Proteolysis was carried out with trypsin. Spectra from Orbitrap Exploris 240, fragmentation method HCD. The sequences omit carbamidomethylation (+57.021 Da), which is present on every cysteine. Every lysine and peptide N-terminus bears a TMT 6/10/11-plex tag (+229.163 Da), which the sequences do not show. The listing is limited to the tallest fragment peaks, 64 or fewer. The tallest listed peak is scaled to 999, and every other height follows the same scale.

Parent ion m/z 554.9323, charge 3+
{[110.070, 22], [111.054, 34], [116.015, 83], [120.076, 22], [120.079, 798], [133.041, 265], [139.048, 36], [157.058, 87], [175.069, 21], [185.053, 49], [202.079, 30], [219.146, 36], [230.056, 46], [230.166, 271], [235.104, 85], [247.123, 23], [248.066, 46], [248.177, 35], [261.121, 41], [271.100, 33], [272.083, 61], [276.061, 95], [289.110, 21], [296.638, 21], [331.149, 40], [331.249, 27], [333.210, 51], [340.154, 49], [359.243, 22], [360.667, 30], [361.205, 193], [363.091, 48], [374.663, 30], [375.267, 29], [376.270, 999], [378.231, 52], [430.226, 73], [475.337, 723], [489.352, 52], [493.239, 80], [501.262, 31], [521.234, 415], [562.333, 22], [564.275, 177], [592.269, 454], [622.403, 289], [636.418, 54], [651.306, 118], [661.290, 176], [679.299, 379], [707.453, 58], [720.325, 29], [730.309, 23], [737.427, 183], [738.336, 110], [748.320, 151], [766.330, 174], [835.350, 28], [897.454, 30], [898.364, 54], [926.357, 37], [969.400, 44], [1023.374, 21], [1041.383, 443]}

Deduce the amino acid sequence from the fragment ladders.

Precursor record: m/z 554.9323 | charge 3+ | neutral mass 1661.775 Da.

y series, reading in from the C-terminus, initial value water plus a proton (19.018):
y1 376.270: +357.252 = K(+229.16)
y2 475.337: +99.067 = V
y3 622.403: +147.066 = F
y4 737.427: +115.024 = D
y5 897.454: +160.027 = C(+57.02)
MH+ - last y ion: 765.33 = a gap of unknown composition

b series, N-terminal end first, starting from the mass of a proton (1.007):
b1 361.205: +360.198 = M with the terminal +229.16
b2 521.234: +160.029 = C(+57.02)
b3 592.269: +71.035 = A
b4 679.299: +87.030 = S
b5 766.330: +87.031 = S
b6 926.357: +160.027 = C(+57.02)
b7 1041.383: +115.026 = D
From the end of the b ladder to the whole peptide (MH+, less water): 603.39 = a gap of unknown composition

Assigned peptide MCASSCDFVK, theoretical mass 1661.798 Da.

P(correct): 99%
Peak identities: 376.27 -> y1, 120.08 -> imm(F), 475.34 -> y2, 592.27 -> b3, 1041.38 -> b7, 521.23 -> b2, 679.30 -> b4, 622.40 -> y3, 230.17 -> cleaved tag, 133.04 -> imm(C(cam)), 361.21 -> b1, 737.43 -> y4, 564.28 -> a3, 661.29 -> b4-H2O, 766.33 -> b5, 748.32 -> b5-H2O, 651.31 -> a4, 738.34 -> a5, 276.06 -> int(CD), 157.06 -> int(SS-H2O), 493.24 -> a2, 898.36 -> a6, 333.21 -> a1, 363.09 -> int(SCD), 248.07 -> int(SC), 230.06 -> int(SC-H2O), 926.36 -> b6, 897.45 -> y5, 359.24 -> y1-NH3, 175.07 -> int(SS), 1023.37 -> b7-H2O